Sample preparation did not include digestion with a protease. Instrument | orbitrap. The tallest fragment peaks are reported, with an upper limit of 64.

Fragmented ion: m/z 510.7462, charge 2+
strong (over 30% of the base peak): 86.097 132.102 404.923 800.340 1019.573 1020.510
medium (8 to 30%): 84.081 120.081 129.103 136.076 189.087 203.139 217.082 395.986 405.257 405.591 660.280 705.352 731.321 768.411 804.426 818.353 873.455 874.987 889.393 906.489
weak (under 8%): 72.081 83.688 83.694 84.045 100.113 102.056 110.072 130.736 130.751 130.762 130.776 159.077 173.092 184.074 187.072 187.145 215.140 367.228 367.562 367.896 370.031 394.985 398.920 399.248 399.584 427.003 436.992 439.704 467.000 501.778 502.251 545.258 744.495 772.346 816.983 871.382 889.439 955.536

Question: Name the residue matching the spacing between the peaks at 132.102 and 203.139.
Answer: Peak-to-peak difference 71.037; matches alanine (A), residue mass 71.037.

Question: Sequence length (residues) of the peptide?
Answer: Residue count: 10.

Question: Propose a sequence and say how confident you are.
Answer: KEASEDASAL 99%

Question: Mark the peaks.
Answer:
m/z 84.05: imm(E-18)
m/z 84.08: imm(K-17)
m/z 86.10: imm(L/I)
m/z 102.06: imm(E)
m/z 132.10: y(1)
m/z 203.14: y(2)
m/z 545.26: b(5)
m/z 660.28: b(6)
m/z 731.32: b(7)
m/z 800.34: b(8)-18
m/z 818.35: b(8)
m/z 871.38: b(9)-18
m/z 889.39: b(9)

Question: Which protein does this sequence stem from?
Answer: Probable RNA-binding protein 19 (RBM19, Q9Y4C8), residues 482 to 491.